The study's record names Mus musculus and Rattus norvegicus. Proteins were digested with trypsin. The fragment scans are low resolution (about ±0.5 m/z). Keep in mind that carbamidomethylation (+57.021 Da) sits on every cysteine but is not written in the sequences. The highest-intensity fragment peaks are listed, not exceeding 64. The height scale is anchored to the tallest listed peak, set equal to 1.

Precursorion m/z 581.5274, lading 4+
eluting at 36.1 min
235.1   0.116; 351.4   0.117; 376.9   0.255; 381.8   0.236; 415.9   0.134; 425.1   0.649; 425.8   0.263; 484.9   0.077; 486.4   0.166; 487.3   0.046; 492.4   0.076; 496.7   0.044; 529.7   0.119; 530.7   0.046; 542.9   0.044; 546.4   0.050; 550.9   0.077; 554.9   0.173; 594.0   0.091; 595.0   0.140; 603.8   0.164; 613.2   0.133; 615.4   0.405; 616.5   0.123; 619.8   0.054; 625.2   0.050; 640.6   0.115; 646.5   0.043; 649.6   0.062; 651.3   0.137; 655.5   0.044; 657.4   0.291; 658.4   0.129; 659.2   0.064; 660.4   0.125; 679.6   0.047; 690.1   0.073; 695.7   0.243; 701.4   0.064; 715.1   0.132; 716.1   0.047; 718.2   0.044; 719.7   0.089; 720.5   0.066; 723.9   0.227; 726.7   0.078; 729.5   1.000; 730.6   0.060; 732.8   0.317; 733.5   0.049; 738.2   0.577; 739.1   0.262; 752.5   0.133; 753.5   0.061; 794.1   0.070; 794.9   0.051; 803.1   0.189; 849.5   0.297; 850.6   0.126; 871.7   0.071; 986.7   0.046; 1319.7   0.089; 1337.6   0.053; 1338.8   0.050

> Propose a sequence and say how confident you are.
HTDLDHECESIHPHEVVLR
Est. probability: 0.99

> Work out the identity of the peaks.
376.9 y6 2+, 425.1 b7 2+ or y7 2+, 486.4 y4, 487.3 y4 M+1, 594.0 y10 2+, 603.8 b10-H2O 2+, 615.4 y5, 616.5 y5 M+1, 619.8 y15 3+, 657.4 y16 3+, 660.4 b11-H2O 2+, 695.7 y17 3+, 701.4 b6-H2O, 729.5 y18 3+ or y12-H2O 2+, 738.2 b12 2+ or y12 2+, 752.5 y6, 753.5 y6 M+1, 794.1 y13-H2O 2+, 803.1 y13 2+, 849.5 y7, 850.6 y7 M+1, 871.7 y14 2+, 986.7 y8, 1337.6 b11

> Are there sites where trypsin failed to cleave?
Missed sites: 0.

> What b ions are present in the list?
b11.

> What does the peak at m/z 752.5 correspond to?
Ion: y6. m/z: 752.5. Corresponds to the last 6 residues (HEVVLR), charge 1+.

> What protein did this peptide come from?
Neuroligin-1 (Nlgn1, Q99K10, Mus musculus), residues 757 to 775 (other genes whose proteins hold it: 1).